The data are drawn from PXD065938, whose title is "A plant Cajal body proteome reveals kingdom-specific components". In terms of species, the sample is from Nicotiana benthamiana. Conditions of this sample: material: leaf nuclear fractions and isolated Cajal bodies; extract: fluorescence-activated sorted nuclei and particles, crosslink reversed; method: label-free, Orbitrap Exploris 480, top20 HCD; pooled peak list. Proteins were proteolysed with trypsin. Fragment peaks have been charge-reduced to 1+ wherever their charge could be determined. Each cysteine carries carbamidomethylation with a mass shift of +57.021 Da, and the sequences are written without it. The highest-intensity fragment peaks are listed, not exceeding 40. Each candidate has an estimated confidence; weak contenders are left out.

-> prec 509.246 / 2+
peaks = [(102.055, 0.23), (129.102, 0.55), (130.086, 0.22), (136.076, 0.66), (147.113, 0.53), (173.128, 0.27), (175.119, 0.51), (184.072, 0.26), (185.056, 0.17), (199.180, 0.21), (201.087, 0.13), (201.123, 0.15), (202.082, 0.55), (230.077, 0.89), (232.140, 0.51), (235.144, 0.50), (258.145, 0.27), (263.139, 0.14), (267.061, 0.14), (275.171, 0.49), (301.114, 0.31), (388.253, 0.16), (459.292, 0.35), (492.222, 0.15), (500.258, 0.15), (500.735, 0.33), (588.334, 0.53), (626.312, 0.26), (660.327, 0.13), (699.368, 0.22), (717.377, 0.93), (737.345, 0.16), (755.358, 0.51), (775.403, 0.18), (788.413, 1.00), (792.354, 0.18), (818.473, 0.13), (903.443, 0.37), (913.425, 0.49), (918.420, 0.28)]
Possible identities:
  NDAEEALQK (prob. 99%)
Mods: none | Calculated monoisotopic mass: 1016.4775 Da | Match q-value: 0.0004 | Order not shown by the fragments: none
Interpreted peaks:
147.113,y1 +K
275.171,y2 +Q
388.253,y3 +L
459.292,y4 +A
588.334,y5 +E
717.377,y6 +E
788.413,y7 +A
903.443,y8 +D
230.077,b2 +ND
301.114,b3 +A
129.102,y1-H2O
130.086,y1-NH3
258.145,y2-NH3
699.368,y6-H2O
202.082,a2
500.735,parent-NH3(2+)
201.087,AE internal
102.055,imm. E